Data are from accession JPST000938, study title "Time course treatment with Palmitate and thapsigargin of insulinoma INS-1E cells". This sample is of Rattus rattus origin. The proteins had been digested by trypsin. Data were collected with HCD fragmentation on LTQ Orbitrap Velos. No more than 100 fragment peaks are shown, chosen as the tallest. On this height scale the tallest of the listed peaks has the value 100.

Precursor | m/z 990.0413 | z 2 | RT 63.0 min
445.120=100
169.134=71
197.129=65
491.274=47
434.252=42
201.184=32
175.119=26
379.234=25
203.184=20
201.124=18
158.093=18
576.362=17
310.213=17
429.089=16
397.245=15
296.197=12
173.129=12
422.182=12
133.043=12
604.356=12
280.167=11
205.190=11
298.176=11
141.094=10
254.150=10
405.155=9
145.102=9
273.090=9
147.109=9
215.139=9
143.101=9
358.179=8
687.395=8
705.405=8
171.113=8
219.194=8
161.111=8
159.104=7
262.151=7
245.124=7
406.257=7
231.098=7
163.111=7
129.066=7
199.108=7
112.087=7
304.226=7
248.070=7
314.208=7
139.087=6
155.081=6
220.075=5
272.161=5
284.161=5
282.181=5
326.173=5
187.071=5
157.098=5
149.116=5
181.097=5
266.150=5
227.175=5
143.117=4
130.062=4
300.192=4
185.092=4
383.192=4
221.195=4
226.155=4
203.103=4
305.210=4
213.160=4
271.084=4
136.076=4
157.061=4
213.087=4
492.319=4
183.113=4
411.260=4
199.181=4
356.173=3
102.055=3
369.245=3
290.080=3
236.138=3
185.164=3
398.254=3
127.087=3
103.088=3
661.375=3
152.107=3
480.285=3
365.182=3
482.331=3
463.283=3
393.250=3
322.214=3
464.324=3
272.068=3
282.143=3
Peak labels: 175.119 is y1; 262.151 is y2; 422.182 is y3; 434.252 is b1; 491.274 is b2; 604.356 is b3; 705.405 is b4; 158.093 is y1-NH3; 245.124 is y2-NH3; 405.155 is y3-NH3; 687.395 is b4-H2O; 406.257 is a1; 463.283 is a2; 576.362 is a3; 254.150 is internal GLT-H2O; 272.161 is internal GLT; 280.167 is internal TPV-H2O; 282.181 is internal VLS-H2O; 296.197 is internal LSL-H2O; 298.176 is internal TPV; 300.192 is internal VLS; 310.213 is internal PVL; 314.208 is internal LSL; 397.245 is internal PVLS; 411.260 is internal LTPV; 102.055 is imm. E; 112.087 is imm. R-NH3; 133.043 is imm. C(cam); 305.210 is cleaved tag; 398.254 is internal PVLS M+1
Leading candidate: (itraq8)-EGLTPVLSLLTEC(cam)SR
Conf.: almost certain
Modified residues: an iTRAQ 8-plex tag on the N-terminus and carbamidomethylation on C13
Formula: C78[13C]7H147N22[15N]O28S
Theoretical neutral mass: 1978.0712 Da
Explained intensity: 34%
Bond coverage: 7 of 14
Measured neutral mass: 1978.068 Da
Residues whose order the peaks leave open: P5-E12